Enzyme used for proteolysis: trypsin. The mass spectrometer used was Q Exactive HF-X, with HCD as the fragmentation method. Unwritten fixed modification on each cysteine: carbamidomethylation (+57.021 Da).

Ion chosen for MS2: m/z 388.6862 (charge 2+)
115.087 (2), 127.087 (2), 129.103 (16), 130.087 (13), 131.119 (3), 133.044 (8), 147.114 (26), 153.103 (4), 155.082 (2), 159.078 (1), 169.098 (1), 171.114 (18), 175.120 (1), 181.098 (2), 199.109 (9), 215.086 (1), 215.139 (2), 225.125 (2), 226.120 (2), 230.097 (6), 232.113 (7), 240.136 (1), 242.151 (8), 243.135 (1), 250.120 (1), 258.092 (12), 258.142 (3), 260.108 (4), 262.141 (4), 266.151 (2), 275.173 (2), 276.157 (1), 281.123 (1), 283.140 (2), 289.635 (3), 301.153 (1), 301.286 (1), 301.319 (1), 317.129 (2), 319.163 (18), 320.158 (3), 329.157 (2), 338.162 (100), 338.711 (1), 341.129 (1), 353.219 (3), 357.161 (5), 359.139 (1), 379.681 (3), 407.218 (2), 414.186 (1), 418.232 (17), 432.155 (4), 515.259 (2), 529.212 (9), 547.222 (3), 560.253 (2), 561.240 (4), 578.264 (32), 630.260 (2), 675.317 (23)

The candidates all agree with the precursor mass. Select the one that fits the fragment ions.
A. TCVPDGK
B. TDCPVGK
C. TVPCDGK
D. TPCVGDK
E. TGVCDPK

Option D.

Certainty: confident
Ion assignments:
mz,ion
147.114,y1
262.141,y2
319.163,y3
418.232,y4
578.264,y5
289.635,y5^2+
675.317,y6
338.162,y6^2+
199.109,b2
359.139,b3
630.260,b6
129.103,y1-H2O
130.087,y1-NH3
301.153,y3-H2O
560.253,y5-H2O
561.240,y5-NH3
281.123,y5-NH3^2+
329.157,y6-H2O^2+
181.098,b2-H2O
341.129,b3-H2O
171.114,a2
379.681,precursor-H2O^2+
230.097,internal-PC-CO
232.113,internal-CV-CO
258.092,internal-PC
260.108,internal-CV
317.129,internal-CVG
357.161,internal-PCV
414.186,internal-PCVG
432.155,internal-CVGD
529.212,internal-PCVGD
133.044,Imm-C(cam)